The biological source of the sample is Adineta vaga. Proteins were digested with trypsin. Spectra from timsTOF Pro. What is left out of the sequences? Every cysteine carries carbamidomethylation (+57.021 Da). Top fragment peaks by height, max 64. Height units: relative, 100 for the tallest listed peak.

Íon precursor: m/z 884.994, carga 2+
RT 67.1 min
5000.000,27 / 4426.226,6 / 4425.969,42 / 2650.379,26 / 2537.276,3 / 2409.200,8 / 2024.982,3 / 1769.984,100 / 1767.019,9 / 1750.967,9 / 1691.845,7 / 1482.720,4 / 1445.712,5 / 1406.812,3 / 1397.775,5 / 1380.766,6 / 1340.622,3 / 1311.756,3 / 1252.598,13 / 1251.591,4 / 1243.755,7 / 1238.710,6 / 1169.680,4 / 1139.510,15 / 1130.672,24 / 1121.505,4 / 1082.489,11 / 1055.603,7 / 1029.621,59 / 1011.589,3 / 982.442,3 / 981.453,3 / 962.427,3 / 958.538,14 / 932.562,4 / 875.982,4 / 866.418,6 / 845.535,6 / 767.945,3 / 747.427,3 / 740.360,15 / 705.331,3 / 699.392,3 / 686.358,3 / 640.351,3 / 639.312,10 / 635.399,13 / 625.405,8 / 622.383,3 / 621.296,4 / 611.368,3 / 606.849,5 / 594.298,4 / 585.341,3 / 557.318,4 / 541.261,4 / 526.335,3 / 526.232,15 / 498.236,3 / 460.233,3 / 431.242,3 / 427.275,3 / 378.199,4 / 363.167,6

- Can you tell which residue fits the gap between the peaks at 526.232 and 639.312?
  Spacing 113.080 -> leucine or isoleucine (L/I), residue mass 113.084.

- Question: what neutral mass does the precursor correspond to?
  The value is 1767.973 Da, the product of (m/z − 1.00728) and 2.

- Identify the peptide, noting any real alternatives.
  AYQYLTPSPIPLLHR
Probability: 99%

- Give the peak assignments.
  363.167: b3, 498.236: a4, 526.232: b4, 557.318: y10-NH3 2+, 621.296: b5-H2O, 622.383: y11 2+, 635.399: y5, 639.312: b5, 740.360: b6, 767.945: y13 2+, 845.535: y7, 875.982: precursor-H2O 2+, 932.562: y8, 1029.621: y9, 1130.672: y10, 1243.755: y11, 1406.812: y12

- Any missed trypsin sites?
  None present.

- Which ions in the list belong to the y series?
  y5, y7, y8, y9, y10, y11, y12 and y13.

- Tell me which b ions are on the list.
  b3, b4, b5 and b6.